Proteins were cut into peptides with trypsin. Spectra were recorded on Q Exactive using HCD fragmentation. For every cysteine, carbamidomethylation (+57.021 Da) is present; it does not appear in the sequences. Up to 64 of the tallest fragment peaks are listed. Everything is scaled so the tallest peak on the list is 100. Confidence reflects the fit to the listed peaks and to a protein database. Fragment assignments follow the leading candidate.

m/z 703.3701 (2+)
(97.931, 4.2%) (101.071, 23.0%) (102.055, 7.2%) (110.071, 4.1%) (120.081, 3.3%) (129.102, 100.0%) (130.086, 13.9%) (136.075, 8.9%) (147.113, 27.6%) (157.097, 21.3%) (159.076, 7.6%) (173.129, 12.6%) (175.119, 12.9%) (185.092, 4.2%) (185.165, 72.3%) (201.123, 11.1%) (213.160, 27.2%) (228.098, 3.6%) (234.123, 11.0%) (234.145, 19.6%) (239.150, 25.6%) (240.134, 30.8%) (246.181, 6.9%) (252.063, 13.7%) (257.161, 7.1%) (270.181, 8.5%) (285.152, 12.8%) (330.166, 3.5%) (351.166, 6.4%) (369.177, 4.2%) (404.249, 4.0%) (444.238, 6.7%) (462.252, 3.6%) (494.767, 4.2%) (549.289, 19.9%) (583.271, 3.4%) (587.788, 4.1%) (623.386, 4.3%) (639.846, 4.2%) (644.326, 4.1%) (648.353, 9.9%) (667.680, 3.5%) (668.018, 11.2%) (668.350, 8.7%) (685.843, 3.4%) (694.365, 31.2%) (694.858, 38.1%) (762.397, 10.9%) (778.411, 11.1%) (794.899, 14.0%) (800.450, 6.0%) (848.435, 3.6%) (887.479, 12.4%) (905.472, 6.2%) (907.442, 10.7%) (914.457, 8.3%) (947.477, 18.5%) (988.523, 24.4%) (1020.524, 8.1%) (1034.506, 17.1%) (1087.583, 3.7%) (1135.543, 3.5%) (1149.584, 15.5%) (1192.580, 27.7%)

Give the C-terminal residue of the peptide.
K, that is, lysine.

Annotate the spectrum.
147.113 y1 +K, 246.181 y2 +V, 404.249 y4 +SA, 778.411 y7 +STW, 907.442 y8 +E, 1020.524 y9 +L, 1149.584 y10 +E, 257.161 b2 +QK, 129.102 y1-18, 130.086 y1-17, 239.150 b2-18, 240.134 b2-17, 369.177 b3-17, 101.071 a1, 694.365 parent-18^2+, 694.858 parent-17^2+, 330.166 int LES, 102.055 imm E

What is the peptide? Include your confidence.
{"QKELESTWSAVK": "98%"}
Probable co-eluting peptide: VLGTSGQNVSDISK [z=2] - 213.160 b2, 234.145 y2, 270.181 b3, 462.252 y4, 549.289 y5, 648.353 y6, 762.397 y7, 947.477 y9, 1034.506 y10, 1192.580 y12